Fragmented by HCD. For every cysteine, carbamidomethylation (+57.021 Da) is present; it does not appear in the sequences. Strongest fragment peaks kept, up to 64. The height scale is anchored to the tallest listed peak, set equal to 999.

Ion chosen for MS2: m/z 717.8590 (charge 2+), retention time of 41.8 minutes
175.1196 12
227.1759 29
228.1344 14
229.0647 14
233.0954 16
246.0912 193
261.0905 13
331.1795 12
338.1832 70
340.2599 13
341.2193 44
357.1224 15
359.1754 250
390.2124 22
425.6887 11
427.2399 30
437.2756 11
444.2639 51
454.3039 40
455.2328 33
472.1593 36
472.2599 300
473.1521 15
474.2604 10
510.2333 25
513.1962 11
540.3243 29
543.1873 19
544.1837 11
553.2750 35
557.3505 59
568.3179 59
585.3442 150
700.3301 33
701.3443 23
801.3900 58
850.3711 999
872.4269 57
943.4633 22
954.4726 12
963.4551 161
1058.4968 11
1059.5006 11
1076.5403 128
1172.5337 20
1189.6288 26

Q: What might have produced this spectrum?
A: MNILIPQDGDYR
Match confidence: 99%

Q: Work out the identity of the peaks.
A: 175.1196 (y(1)), 227.1759 (internal IL), 228.1344 (internal NI), 229.0647 (b(2)-NH3), 246.0912 (b(2)), 331.1795 (a(3)), 338.1832 (y(2)), 340.2599 (internal ILI), 341.2193 (internal NIL), 359.1754 (b(3)), 425.6887 (y(7)^2), 444.2639 (a(4)), 454.3039 (internal NILI), 455.2328 (b(4)-NH3), 472.2599 (b(4)), 510.2333 (y(4)), 513.1962 (internal PQDGD), 557.3505 (a(5)), 568.3179 (b(5)-NH3), 585.3442 (b(5)), 850.3711 (y(7)), 963.4551 (y(8)), 1076.5403 (y(9)), 1189.6288 (y(10))
Likely also present: EMNDAATFYTNR/2 at m/z 716.81, with 261.0905 (b(2)), 390.2124 (y(3)), 553.2750 (y(4)), 801.3900 (y(6)), 872.4269 (y(7)), 943.4633 (y(8)), 1058.4968 (y(9)), 1172.5337 (y(10))